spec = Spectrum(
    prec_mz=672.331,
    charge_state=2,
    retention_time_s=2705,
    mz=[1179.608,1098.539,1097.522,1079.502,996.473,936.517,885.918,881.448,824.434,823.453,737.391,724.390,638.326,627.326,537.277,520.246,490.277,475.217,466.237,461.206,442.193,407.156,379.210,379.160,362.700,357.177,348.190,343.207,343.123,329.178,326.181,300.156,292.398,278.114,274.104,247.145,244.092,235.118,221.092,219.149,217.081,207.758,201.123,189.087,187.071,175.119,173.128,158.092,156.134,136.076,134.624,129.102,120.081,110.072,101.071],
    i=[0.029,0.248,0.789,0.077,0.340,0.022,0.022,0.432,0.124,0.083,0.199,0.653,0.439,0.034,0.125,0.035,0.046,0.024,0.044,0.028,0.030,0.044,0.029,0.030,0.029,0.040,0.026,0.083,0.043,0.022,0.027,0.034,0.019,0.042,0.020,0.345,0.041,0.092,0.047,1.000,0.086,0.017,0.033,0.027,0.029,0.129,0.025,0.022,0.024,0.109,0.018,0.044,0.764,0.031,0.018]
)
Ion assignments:
* 175.119 = y(1)
* 379.210 = y(3)
* 466.237 = y(4)
* 537.277 = y(5)
* 638.326 = y(6)
* 737.391 = y(7)
* 824.434 = y(8)
* 881.448 = y(9)
* 996.473 = y(10)
* 1097.522 = y(11)
* 247.145 = b(2)
* 348.190 = b(3)
* 520.246 = b(5)
* 158.092 = y(1)-NH3
* 1079.502 = y(11)-H2O
* 219.149 = a(2)
* 173.128 = internal VT-CO
* 189.087 = internal TD-CO
* 201.123 = internal VT
* 217.081 = internal TD
* 274.104 = internal TDG
* 120.081 = F immonium
Likeliest peptide: FVTDGSVTASGFR
Match probability: 0.99
Modified residues: none
Backbone bonds with an ion: 10 of 12
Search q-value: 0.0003
Protein: Cubilin (CUBN, O60494)
Location: 2430-2442
Neutral mass: 1342.647 Da

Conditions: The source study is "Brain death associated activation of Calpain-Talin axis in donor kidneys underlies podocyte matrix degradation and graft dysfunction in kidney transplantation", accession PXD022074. Sample origin: Homo sapiens. Digested with trypsin. MS used: Q Exactive HF.